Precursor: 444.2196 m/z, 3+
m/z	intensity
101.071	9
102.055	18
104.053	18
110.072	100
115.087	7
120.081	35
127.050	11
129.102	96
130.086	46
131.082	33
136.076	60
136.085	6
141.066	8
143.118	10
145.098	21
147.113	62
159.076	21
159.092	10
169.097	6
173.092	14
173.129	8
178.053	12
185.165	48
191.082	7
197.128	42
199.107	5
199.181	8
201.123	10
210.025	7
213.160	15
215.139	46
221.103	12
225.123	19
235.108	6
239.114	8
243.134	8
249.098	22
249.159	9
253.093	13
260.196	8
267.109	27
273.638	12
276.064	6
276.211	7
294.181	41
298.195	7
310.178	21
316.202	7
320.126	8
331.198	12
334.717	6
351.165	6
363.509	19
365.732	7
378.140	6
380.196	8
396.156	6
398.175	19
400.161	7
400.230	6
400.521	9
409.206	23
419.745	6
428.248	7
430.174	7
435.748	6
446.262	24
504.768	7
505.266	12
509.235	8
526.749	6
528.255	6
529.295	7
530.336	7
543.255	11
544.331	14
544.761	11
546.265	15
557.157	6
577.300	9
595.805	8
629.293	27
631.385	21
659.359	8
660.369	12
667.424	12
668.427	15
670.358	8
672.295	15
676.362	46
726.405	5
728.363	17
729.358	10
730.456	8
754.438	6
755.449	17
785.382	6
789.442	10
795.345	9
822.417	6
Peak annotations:
147.113,y1+ +K
294.181,y2+ +F
409.206,y3+ +N[Deamidated]
546.265,y4+ +H
273.638,y4++
659.359,y5+ +I
822.417,y6+ +Y
544.761,y8++ +HE
363.509,y8+++
243.134,b2+ +LE
380.196,b3+ +H
509.235,b4+ +E
672.295,b5+ +Y
785.382,b6+ +I
129.102,y1-H2O+
130.086,y1-NH3+
528.255,y4-H2O+
225.123,b2-H2O+
215.139,a2+
400.161,internal-HN[Deamidated]F
430.174,internal-HEY
543.255,internal-HEYI
102.055,E immonium
110.072,H immonium
120.081,F immonium
136.076,Y immonium
Top hit: LEHEYIHN[Deamidated]FK
ID confidence: confident
Elemental formula: C62H87N15O18
Theoretical neutral mass: 1329.6354 Da
Cleavages seen: 8 of 9
Neutral mass: 1329.637 Da
Residues the ladder does not order: L1-E2

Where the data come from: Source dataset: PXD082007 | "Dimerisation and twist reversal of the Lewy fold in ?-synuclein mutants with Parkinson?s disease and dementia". In terms of species, the sample is from Homo sapiens. Conditions of this sample: material: brain; extract: sarkosyl-insoluble fraction; clinical group: Parkinson's disease; method: label-free LC-MS/MS, Q Exactive Plus. Peptides were generated by digestion with trypsin. The technique used to fragment the peptides was HCD.